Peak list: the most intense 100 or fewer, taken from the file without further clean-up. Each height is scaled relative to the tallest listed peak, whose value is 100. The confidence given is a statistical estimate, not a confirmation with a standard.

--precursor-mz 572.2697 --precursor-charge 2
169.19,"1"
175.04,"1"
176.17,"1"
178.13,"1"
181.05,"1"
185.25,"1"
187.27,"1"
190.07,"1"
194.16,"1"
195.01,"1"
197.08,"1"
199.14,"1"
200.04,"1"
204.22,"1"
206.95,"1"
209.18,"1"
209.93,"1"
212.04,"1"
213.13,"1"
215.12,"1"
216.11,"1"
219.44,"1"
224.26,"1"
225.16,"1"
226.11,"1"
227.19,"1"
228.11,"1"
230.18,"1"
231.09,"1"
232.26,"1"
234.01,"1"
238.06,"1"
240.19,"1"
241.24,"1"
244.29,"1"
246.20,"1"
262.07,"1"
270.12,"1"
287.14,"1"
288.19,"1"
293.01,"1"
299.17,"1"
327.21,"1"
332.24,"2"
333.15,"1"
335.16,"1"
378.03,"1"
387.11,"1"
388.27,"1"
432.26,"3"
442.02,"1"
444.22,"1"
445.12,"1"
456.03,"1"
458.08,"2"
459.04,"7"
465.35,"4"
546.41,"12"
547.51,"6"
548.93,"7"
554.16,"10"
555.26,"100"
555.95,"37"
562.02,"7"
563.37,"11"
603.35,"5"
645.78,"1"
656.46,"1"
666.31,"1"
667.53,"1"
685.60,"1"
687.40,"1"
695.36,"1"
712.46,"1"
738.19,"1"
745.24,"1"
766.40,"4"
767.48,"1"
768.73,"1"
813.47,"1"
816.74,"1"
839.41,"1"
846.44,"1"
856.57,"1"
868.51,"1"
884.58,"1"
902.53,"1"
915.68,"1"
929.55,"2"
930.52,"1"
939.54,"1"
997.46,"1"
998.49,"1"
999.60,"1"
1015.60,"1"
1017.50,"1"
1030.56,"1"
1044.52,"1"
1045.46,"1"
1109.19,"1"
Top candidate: [Formyl]-VSYYGNPTSK, 25%; alternatively VS[Formyl]YYGNPTSK, 10%; alternatively none of these, 65%
Neutral mass: 1142.525 Da
Assignments (top candidate): {"432.26": "y4+", "465.35": "y8++", "546.41": "y5+", "563.37": "prec-H2O++", "603.35": "y6+", "766.40": "y7+", "767.48": "y7+ iso1", "929.55": "y8+", "930.52": "y8+ iso1"}

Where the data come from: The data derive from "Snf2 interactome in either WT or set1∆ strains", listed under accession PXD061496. Taxon: Saccharomyces cerevisiae. Conditions of this sample: material: Snf2-GFP affinity purification; extract: GFP nanobody pull-down, in-gel trypsin digest. Proteolytic enzyme: trypsin. The instrument in this experiment was Orbitrap Fusion. Low-resolution MS/MS; allow 0.5 m/z on fragment masses.